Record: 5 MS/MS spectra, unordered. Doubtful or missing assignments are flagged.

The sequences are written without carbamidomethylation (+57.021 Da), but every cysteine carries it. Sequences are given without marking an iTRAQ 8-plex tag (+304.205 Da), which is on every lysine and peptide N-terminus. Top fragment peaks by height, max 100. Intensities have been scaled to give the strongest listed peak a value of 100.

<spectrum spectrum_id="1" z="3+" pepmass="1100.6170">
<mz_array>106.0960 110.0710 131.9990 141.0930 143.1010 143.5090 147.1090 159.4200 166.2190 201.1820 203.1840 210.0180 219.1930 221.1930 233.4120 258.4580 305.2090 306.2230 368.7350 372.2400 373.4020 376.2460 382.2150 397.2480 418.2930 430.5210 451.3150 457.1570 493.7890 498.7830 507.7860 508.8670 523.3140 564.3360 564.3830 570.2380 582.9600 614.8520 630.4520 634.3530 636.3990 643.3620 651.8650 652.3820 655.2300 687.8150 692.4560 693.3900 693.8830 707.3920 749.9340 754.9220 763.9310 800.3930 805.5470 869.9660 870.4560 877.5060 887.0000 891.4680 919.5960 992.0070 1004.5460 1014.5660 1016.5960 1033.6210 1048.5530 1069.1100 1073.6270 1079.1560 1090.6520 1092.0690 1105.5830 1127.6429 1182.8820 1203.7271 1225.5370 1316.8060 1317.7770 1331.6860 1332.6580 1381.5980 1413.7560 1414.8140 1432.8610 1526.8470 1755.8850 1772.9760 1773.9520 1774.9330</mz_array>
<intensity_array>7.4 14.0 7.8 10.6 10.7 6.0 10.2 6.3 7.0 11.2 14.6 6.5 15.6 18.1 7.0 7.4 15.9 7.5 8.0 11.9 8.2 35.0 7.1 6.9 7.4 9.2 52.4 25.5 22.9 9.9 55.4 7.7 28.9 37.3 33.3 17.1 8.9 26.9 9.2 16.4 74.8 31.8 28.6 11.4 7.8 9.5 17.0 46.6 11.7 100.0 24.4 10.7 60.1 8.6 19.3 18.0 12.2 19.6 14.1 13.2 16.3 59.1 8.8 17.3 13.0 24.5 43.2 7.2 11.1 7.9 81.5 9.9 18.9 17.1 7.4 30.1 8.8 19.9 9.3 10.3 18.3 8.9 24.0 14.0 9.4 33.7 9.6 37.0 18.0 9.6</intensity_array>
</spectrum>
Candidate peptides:
1) AFLPGSHLTGQLPDEDLIGNNLQLK via the M+1 peak	secure, 99%
Peak identities: 110.0710 (immonium H); 305.2090 (whole tag); 376.2460 (b1); 451.3150 (y1); 457.1570 (internal PDED); 498.7830 (b7-H2O++); 507.7860 (b7++); 523.3140 (b2); 564.3360 (b8++); 570.2380 (internal PDEDL); 614.8520 (b9++); 634.3530 (b10-H2O++); 636.3990 (b3); 643.3620 (b10++); 692.4560 (y3); 707.3920 (b11++); 754.9220 (b12-H2O++); 763.9310 (b12++); 805.5470 (y4); 869.9660 (b14++); 877.5060 (b6); 887.0000 (y13++); 919.5960 (y5); 992.0070 (b16++); 1014.5660 (b7); 1016.5960 (y6-NH3); 1033.6210 (y6); 1048.5530 (b17++); 1073.6270 (y7-NH3); 1090.6520 (y7); 1127.6429 (b8); 1203.7271 (y8); 1316.8060 (y9); 1413.7560 (b11); 1414.8140 (y10-NH3); 1526.8470 (b12); 1772.9760 (y13)

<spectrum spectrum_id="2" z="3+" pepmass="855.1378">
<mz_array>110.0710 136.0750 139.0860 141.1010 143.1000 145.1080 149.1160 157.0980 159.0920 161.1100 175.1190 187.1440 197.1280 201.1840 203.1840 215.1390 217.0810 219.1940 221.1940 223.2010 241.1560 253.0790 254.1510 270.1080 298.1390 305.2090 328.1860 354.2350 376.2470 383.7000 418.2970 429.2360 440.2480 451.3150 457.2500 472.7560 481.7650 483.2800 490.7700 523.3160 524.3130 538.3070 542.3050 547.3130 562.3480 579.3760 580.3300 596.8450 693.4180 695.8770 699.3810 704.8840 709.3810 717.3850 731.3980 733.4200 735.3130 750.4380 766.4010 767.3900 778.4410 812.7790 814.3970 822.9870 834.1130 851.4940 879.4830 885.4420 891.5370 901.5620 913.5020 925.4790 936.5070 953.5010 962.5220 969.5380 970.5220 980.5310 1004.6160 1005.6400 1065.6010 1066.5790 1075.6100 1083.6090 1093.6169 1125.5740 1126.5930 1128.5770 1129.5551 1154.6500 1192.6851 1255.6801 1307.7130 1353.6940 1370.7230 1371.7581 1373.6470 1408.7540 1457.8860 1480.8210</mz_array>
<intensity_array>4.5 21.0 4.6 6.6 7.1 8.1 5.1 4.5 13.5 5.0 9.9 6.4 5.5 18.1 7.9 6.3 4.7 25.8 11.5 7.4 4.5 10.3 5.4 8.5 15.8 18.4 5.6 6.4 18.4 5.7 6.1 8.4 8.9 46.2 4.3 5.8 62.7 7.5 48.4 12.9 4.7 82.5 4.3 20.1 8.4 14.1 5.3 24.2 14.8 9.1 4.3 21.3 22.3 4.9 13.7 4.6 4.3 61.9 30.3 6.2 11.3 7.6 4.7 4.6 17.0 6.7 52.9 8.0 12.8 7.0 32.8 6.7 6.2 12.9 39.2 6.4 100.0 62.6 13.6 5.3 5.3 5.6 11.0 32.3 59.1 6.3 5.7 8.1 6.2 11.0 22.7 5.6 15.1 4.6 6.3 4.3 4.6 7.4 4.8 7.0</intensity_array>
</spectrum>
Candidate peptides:
1) AFGEGITLVDTALGYGNQK via the M+1 peak	secure, 99%
Peak identities: 136.0750 (immonium Y); 187.1440 (internal IT-CO); 197.1280 (internal IT-H2O); 215.1390 (internal IT); 217.0810 (internal DT); 305.2090 (whole tag); 328.1860 (internal LVD); 376.2470 (b1); 429.2360 (internal TLVD); 451.3150 (y1); 457.2500 (y5++); 523.3160 (b2); 542.3050 (y7++); 562.3480 (y2-NH3); 579.3760 (y2); 580.3300 (b3); 693.4180 (y3); 709.3810 (b4); 733.4200 (y4-NH3); 750.4380 (y4); 766.4010 (b5); 851.4940 (a6); 879.4830 (b6); 913.5020 (y5); 953.5010 (y6-NH3); 962.5220 (b7-H2O); 970.5220 (y6); 980.5310 (b7); 1066.5790 (y7-NH3); 1075.6100 (b8-H2O); 1083.6090 (y7); 1093.6169 (b8); 1154.6500 (y8); 1192.6851 (b9); 1255.6801 (y9); 1307.7130 (b10); 1353.6940 (y10-NH3); 1370.7230 (y10); 1408.7540 (b11)

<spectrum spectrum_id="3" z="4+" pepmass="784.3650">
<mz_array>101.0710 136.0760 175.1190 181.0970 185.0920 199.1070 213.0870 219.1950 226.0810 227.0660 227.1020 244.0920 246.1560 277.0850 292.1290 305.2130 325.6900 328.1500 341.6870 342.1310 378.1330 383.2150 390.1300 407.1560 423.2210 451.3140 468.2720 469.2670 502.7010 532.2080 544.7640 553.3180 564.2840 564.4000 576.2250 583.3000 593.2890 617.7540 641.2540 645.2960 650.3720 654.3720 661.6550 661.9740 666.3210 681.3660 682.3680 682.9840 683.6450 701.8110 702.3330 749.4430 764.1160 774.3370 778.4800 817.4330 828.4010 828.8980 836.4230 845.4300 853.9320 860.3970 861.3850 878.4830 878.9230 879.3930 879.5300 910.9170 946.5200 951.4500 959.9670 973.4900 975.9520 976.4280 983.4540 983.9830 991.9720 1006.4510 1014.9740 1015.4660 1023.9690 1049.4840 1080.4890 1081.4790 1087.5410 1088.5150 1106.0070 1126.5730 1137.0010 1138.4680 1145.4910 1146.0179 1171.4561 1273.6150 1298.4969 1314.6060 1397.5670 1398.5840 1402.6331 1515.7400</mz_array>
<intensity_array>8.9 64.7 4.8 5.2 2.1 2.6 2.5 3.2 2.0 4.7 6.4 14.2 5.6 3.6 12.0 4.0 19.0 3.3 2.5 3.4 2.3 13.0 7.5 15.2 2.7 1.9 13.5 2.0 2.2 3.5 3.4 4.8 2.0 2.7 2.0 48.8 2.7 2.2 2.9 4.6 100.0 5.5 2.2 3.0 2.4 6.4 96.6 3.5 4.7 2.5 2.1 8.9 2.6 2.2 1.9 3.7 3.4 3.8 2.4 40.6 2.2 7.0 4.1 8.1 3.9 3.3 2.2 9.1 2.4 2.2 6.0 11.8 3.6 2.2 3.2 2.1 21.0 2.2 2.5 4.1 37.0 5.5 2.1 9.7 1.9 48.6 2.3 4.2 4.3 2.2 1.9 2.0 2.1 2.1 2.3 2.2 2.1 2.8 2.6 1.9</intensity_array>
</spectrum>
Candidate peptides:
1) YDVYQDPETGMIEM(+31.99)TM(+15.99)EVPGIHAR	uncertain, 45%
2) YDVYQDPETGM(+15.99)IEMTM(+31.99)EVPGIHAR	outside chance, 25%
3) YDVYQDPETGM(+15.99)IEM(+31.99)TMEVPGIHAR	outside chance, 15%
The fragments leave the site open.
Peak identities, assuming the first: 101.0710 (immonium Q); 136.0760 (immonium Y); 175.1190 (y1); 185.0920 (internal DP-CO); 199.1070 (internal PE-CO); 213.0870 (internal DP); 227.1020 (internal PE); 244.0920 (internal QD); 246.1560 (y2); 277.0850 (internal M(+15.99)E); 292.1290 (internal YQ); 305.2130 (whole tag); 325.6900 (y6++); 328.1500 (internal PET); 342.1310 (internal DPE); 378.1330 (internal TM(+15.99)E); 383.2150 (y3); 407.1560 (internal YQD); 468.2720 (b1); 553.3180 (y5); 583.3000 (b2); 645.2960 (y11++); 650.3720 (y6); 654.3720 (a3); 682.3680 (b3); 682.9840 (y18+++); 749.4430 (y7); 817.4330 (a4); 828.4010 (y15-CH4SO++); 828.8980 (y15-CH4SO++ iso1); 845.4300 (b4); 860.3970 (y15++); 878.4830 (y8); 878.9230 (y16-CH4SO++); 910.9170 (y16++); 973.4900 (b5); 991.9720 (y18-CH4SO++); 1014.9740 (y18-H2O++); 1015.4660 (y18-NH3++); 1023.9690 (y18++); 1049.4840 (y19-CH4SO++); 1081.4790 (y19++); 1088.5150 (b6); 1126.5730 (y10); 1137.0010 (y20-NH3++); 1145.4910 (y20++); 1314.6060 (b8)

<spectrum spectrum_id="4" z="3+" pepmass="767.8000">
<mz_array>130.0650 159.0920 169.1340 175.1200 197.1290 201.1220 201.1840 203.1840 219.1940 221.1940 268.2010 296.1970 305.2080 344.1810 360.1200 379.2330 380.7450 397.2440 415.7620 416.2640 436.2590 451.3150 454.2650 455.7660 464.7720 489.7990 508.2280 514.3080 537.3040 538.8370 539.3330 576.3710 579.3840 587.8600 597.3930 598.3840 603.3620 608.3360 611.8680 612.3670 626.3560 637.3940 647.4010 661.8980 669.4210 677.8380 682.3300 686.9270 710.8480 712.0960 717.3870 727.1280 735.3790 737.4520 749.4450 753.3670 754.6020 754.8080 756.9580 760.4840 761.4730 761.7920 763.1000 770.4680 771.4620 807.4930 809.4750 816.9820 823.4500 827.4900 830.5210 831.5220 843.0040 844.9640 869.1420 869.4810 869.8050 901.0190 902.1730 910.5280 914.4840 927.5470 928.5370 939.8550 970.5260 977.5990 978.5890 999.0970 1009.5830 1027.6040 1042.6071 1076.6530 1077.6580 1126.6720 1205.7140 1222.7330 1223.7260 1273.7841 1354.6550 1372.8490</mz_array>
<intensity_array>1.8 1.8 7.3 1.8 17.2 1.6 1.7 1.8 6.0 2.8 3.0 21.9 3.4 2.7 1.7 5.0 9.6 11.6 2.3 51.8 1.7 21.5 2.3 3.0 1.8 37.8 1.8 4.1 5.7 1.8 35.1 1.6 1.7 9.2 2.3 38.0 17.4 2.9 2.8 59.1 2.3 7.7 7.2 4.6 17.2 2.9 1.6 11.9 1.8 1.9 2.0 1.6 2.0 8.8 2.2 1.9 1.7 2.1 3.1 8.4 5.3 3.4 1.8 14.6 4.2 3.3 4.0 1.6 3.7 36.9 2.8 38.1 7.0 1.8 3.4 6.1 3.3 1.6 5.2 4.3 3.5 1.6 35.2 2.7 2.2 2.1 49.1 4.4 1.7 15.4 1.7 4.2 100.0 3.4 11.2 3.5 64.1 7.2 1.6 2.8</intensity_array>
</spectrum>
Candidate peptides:
1) GTLALAFVPVVTGTAFK via the M+1 peak	secure, 99%
Peak identities: 169.1340 (internal VP-CO); 197.1290 (internal VP); 201.1220 (internal VT); 296.1970 (internal VPV); 397.2440 (internal PVVT); 451.3150 (y1); 454.2650 (internal PVVTG); 455.7660 (y6-H2O++); 464.7720 (y6++); 514.3080 (y7++); 598.3840 (y2); 603.3620 (y9-H2O++); 612.3670 (y9++); 647.4010 (b4); 661.8980 (y10++); 669.4210 (y3); 760.4840 (b5); 761.7920 (prec-NH3+++); 770.4680 (y4); 809.4750 (y5-H2O); 827.4900 (y5); 831.5220 (b6); 910.5280 (y6-H2O); 928.5370 (y6); 978.5890 (b7); 1027.6040 (y7); 1077.6580 (b8); 1126.6720 (y8); 1205.7140 (y9-H2O); 1223.7260 (y9); 1273.7841 (b10); 1372.8490 (b11)

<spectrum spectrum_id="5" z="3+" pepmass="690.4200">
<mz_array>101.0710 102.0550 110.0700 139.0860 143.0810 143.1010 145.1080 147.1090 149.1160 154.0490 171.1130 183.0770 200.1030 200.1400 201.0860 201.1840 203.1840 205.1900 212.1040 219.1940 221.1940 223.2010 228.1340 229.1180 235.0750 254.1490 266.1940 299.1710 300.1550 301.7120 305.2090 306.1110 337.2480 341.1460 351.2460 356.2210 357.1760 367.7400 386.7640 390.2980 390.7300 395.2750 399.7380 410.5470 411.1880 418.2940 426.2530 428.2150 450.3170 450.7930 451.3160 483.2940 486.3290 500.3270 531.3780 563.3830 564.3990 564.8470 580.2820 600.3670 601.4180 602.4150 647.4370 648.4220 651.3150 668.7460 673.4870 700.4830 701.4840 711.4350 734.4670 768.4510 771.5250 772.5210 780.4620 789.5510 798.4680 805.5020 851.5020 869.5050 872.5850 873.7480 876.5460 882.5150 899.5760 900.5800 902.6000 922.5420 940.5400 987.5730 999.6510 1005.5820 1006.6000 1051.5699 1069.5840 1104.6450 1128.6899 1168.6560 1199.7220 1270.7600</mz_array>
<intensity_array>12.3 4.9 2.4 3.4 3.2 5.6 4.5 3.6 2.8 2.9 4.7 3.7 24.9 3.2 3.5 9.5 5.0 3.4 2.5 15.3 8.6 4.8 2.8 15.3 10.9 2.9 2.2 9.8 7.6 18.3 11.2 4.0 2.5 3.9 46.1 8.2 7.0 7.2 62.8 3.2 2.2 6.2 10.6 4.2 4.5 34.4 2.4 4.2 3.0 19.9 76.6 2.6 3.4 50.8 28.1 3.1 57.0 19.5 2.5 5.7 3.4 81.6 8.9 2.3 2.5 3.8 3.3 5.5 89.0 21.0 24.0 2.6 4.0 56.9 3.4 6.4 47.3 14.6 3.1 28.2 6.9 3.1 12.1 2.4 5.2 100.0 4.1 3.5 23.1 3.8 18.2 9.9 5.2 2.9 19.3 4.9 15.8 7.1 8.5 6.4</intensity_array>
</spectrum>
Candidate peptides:
1) ILAVAQVEAASM(+15.99)LK via the M+1 peak	secure, 99%
Peak identities: 101.0710 (immonium Q); 102.0550 (immonium E); 143.0810 (internal AA); 171.1130 (internal AV); 183.0770 (internal EA-H2O); 200.1030 (internal AQ); 200.1400 (internal QV-CO); 201.0860 (internal EA); 228.1340 (internal QV); 229.1180 (internal VE); 235.0750 (internal SM(+15.99)); 299.1710 (internal VAQ); 300.1550 (internal VEA); 305.2090 (whole tag); 306.1110 (internal ASM(+15.99)); 356.2210 (y3++); 357.1760 (internal QVE); 367.7400 (y4-CH4SO++); 390.2980 (a1); 390.7300 (y4-H2O++); 399.7380 (y4++); 418.2940 (b1); 426.2530 (y5-H2O++); 428.2150 (internal AQVE); 451.3160 (y1); 531.3780 (b2); 564.3990 (y2); 602.4150 (b3); 647.4370 (y3-CH4SO); 668.7460 (prec-CH4SO+++); 673.4870 (a4); 701.4840 (b4); 711.4350 (y3); 734.4670 (y4-CH4SO); 772.5210 (b5); 780.4620 (y4-H2O); 798.4680 (y4); 805.5020 (y5-CH4SO); 869.5050 (y5); 872.5850 (a6); 876.5460 (y6-CH4SO); 900.5800 (b6); 940.5400 (y6); 999.6510 (b7); 1005.5820 (y7-CH4SO); 1051.5699 (y7-H2O); 1069.5840 (y7); 1128.6899 (b8); 1168.6560 (y8); 1199.7220 (b9); 1270.7600 (b10)

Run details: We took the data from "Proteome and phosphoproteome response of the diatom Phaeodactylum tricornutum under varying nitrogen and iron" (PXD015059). The sample material stems from Phaeodactylum tricornutum. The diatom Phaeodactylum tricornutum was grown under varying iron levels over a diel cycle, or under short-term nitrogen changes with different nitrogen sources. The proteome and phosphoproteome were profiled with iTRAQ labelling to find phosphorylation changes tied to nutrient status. The protein sample was treated with trypsin for digestion. Which instrument? LTQ Orbitrap Velos.